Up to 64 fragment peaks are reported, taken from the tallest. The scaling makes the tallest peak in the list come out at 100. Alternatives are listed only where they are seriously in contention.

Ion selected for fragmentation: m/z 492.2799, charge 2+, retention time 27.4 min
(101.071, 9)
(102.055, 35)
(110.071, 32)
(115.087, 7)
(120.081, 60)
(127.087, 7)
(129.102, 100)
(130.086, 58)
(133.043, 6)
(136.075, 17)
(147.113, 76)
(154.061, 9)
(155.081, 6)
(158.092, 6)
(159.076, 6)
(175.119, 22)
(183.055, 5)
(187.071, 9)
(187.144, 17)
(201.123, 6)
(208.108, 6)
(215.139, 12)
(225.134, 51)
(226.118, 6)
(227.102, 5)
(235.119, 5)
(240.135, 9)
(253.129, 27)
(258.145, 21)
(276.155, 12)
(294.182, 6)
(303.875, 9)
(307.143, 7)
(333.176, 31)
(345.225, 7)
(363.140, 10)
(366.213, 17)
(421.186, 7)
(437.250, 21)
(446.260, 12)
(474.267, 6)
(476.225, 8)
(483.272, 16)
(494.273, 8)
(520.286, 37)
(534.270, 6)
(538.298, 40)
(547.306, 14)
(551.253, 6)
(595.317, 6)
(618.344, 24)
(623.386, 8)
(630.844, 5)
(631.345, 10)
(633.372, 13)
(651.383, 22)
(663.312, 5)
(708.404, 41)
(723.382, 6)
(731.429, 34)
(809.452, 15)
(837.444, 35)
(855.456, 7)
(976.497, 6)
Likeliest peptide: H(+15.99)VLATLGEK (75%)
Precursor neutral mass: 982.545 Da
Assigned peaks:
y1-18: 129.102
y1: 147.113
y1-17: 130.086
a2: 225.134
b7: 708.404
b5: 538.298
b5-18: 520.286
imm. E: 102.055
b8: 837.444
y7: 731.429
imm. H: 110.071
y3: 333.176
b2: 253.129
y6: 618.344
b6: 651.383
y2-18: 258.145
b4: 437.250
int(TL-28): 187.144
b3: 366.213
p-18^2: 483.272
a8: 809.452
y5: 547.306
b6-18: 633.372
int(TL): 215.139
y4: 446.260
y2: 276.155
int(GE): 187.071
a6: 623.386
int(GE-28): 159.076
b2-18: 235.119

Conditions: The sample was sourced from Homo sapiens. The sample: material: right atrium biopsy; clinical group: mitral valve regurgitation; fraction: 11. The proteins had been digested by trypsin. Spectra from Q Exactive, fragmentation method HCD.